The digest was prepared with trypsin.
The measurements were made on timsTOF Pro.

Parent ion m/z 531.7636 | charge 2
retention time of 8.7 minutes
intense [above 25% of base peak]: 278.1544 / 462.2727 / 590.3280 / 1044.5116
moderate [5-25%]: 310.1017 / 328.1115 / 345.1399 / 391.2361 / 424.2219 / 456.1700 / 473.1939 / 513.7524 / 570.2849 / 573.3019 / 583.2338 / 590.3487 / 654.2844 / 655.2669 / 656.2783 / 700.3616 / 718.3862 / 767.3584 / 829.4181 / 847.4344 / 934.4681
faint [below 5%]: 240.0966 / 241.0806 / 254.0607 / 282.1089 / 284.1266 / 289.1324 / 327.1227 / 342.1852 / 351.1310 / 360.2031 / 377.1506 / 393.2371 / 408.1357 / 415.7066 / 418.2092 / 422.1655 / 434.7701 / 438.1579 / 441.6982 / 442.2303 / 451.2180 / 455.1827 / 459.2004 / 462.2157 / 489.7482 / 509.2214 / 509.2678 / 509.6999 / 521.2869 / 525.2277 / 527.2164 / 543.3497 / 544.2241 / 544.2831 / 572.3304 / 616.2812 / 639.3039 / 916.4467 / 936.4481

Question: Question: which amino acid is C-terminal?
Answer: Lysine, K.

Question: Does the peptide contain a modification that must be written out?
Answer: Nope.

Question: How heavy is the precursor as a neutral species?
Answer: A neutral mass of 1061.513 Da follows from (m/z − 1.00728) × 2.

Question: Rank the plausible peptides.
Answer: QSEQQALMK
Probability correct: 99%

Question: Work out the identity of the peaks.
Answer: y2+ 278.1544 | y3+ 391.2361 | y4+ 462.2727 | y5+ 590.3280 | y6+ 718.3862 | y7+ 847.4344 | y7++ 424.2219 | y8+ 934.4681 | b3+ 345.1399 | b4+ 473.1939 | y5-NH3+ 573.3019 | y7-H2O+ 829.4181 | y7-NH3++ 415.7066 | y8-H2O+ 916.4467 | b3-NH3+ 328.1115 | b4-H2O+ 455.1827 | b4-NH3+ 456.1700 | b6-H2O+ 654.2844 | b6-NH3+ 655.2669 | b7-H2O+ 767.3584

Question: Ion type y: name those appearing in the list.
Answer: y2, y3, y4, y5, y6, y7 and y8.

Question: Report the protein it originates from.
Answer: Assembly factor CBP4 (CBP4, P37267), residues 57 to 65.

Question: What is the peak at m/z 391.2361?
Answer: m/z 391.2361: y3+, the last 3 residues (LMK), charge 1+.

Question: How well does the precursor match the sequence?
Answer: The error is -4.6 ppm, given a calculated m/z of 531.7660.